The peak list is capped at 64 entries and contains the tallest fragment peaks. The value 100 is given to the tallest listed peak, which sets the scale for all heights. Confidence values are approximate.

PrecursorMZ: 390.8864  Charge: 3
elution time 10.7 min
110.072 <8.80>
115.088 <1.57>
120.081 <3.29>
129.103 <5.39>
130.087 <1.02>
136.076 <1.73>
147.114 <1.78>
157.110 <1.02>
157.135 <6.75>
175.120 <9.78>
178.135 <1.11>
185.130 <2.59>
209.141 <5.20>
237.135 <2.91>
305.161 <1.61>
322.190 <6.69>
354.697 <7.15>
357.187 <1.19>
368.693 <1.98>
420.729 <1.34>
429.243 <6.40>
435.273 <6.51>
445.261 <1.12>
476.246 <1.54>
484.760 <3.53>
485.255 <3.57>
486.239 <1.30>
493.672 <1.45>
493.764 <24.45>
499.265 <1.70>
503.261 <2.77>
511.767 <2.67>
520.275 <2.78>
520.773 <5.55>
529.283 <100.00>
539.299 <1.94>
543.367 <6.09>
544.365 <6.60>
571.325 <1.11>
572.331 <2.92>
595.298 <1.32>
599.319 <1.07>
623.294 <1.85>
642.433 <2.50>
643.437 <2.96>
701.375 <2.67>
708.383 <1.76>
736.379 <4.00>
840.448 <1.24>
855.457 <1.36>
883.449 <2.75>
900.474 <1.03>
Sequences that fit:
#1 LAEREHIFR [confident, 99%]
Modifications: none | Elemental formula: C52H83N17O14 | Precursor mass error: +5.8 ppm | Explained intensity: 76% | Backbone bonds with an ion: 8 of 8 | Protein: histidine kinase (C3Y92_16535, A0A4V0YR68) | Residues: 371-379 | Precursor neutral mass: 1169.637 Da | Order not fixed by the main ion series: none
Fragment annotation: 110.072 imm. H, 120.081 imm. F, 157.110 y1-H2O, 157.135 a2, 175.120 y1, 185.130 b2, 305.161 y2-NH3, 322.190 y2, 357.187 AER internal, 368.693 b6^2, 420.729 y6-NH3^2, 429.243 y6^2, 435.273 y3, 484.760 y7-H2O^2, 485.255 y7-NH3^2, 493.764 y7^2, 520.275 y8-H2O^2, 520.773 y8-NH3^2, 529.283 y8^2, 571.325 a5, 572.331 y4, 599.319 b5, 701.375 y5, 708.383 a6, 736.379 b6, 840.448 y6-NH3

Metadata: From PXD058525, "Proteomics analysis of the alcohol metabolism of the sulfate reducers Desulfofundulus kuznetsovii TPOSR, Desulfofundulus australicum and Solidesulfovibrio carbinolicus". The sample: material: cells; genotype: wild type; treatment: electron donor: ethanol; dose: 20 mM; medium: sulfate basal medium with cobalt and vitamin B12; time: mid-exponential phase. Digestion enzyme: trypsin. Instrument: Orbitrap Exploris 480 (fragmentation by HCD).